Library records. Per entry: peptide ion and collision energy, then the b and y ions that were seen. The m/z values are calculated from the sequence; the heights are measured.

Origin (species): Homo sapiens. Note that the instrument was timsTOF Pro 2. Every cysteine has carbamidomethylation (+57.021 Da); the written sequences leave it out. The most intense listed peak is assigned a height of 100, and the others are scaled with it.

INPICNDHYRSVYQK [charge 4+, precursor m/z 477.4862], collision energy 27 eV
228.1343 65 b2
325.1870 53 b3
438.2347 100 y3
472.2534 58 y7++
540.7829 65 y8++
564.2505 51 b9++
598.2964 60 y9++
598.3018 52 b5
624.3351 37 y5
642.3011 59 b10++
655.3178 73 y10++
712.3447 69 b6
735.3331 99 y11++
735.3513 53 b12++
780.4363 26 y6
791.8752 47 y12++
840.4016 37 y13++
943.4996 37 y7
1080.5585 51 y8
1127.4939 25 b9
1195.5854 32 y9
1309.6284 11 y10
1469.6591 30 y11

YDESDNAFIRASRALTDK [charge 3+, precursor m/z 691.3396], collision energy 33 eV
279.0975 78 b2
408.1401 70 b3
610.1991 28 b5
639.3699 100 y11++
731.9099 56 y13++
789.4233 51 y14++
832.9394 39 y15++
897.4607 84 y16++
954.9741 47 y17++
963.4531 52 b17++

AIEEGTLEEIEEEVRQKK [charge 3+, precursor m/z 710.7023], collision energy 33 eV
314.1711 23 b3
443.2137 29 b4
500.2351 35 b5
523.2855 47 y8++
559.3674 32 y4
579.8275 51 y9++
601.2828 31 b6
644.3488 60 y10++
658.4359 15 y5
708.8701 65 y11++
765.4121 4 y12++
815.9360 100 y13++
843.4094 49 b8
844.4467 36 y14++
908.9680 34 y15++
916.5211 23 y7
973.4893 75 y16++
992.4971 74 b17++
1287.6903 12 y10

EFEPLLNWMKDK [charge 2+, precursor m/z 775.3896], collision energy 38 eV
262.1397 100 y2
277.1183 82 b2
390.2347 51 y3
406.1609 18 b3
616.2977 52 b5
707.3545 75 y5
821.3975 70 y6
934.4815 85 y7
1144.6183 7 y9
1273.6609 54 y10
1403.6664 76 b11